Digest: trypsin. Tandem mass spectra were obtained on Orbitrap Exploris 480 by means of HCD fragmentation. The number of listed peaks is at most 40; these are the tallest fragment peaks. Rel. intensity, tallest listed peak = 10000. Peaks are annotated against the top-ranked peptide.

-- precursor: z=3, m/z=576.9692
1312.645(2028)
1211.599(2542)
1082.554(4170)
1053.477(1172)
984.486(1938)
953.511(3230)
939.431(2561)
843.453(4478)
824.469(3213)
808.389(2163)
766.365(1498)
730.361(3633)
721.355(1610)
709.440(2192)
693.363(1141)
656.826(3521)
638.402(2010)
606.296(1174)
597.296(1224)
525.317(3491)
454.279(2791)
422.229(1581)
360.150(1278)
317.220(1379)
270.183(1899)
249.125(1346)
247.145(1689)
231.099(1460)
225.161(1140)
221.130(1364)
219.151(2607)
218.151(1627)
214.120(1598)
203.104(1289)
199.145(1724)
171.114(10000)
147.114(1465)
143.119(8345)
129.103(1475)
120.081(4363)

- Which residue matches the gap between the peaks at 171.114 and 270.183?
  gap=99.069; residue=valine (V); residue mass=99.068

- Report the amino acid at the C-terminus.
  Lysine, written K.

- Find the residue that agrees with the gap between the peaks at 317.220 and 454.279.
  Gap 137.059: histidine (H), residue mass 137.059.

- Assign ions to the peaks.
  147.114: y1+ +K | 218.151: y2+ +A | 317.220: y3+ +V | 454.279: y4+ +H | 525.317: y5+ +A | 638.402: y6+ +L | 709.440: y7+ +A | 824.469: y8+ +D | 953.511: y9+ +E | 1082.554: y10+ +E | 1211.599: y11+ +E | 606.296: y11++ | 1312.645: y12+ +T | 656.826: y12++ | 730.361: y13++ +F | 171.114: b2+ +VA | 270.183: b3+ +V | 129.103: y1-H2O+ | 597.296: y11-H2O++ | 721.355: y13-H2O++ | 143.119: a2+ | 203.104: internal-TE-CO | 219.151: internal-VF-CO | 221.130: internal-FT-CO | 231.099: internal-TE | 247.145: internal-VF | 249.125: internal-FT | 120.081: imm F

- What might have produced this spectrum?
  VAVFTEEEDALAHVAK 0.99
Apparently also in the isolation window: VNMDEFLER/2 at m/z 576.77, with 214.120: b2+ | 693.363: y5+ | 808.389: y6+ | 939.431: y7+ | 1053.477: y8+